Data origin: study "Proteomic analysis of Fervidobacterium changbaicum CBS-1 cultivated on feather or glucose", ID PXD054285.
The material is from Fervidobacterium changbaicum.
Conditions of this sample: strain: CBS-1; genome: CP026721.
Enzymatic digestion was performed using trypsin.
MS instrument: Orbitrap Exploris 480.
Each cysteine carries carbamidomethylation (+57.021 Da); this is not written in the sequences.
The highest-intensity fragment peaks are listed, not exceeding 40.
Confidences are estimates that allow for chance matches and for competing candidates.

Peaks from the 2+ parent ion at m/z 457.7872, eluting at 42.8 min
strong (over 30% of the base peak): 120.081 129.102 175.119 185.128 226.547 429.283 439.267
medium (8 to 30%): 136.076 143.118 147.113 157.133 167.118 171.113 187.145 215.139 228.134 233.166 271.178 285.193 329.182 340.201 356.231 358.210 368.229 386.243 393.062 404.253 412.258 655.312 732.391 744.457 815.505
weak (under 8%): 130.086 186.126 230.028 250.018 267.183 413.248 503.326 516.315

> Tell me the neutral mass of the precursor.
With 1.00728 as the proton mass, (m/z − 1.00728) × 2 = 913.560 Da.

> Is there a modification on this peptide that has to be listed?
No, none to report.

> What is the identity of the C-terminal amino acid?
Lysine, written K.

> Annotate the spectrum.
{"147.113": "y1", "404.253": "y4", "503.326": "y5", "744.457": "y8", "815.505": "y9", "171.113": "b2", "228.134": "b3", "412.258": "b5", "129.102": "y1-H2O", "130.086": "y1-NH3", "386.243": "y4-H2O", "143.118": "a2"}

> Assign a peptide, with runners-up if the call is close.
VAGAIVGSLK [99%]

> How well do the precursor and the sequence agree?
+0.2 ppm, based on a calculated m/z of 457.7871.

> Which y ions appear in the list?
y1, y4, y5, y8 and y9.

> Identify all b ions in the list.
b2, b3 and b5.

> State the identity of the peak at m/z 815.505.
The ion at m/z 815.505 is y9, corresponding to the last 9 residues (AGAIVGSLK), charge 1+.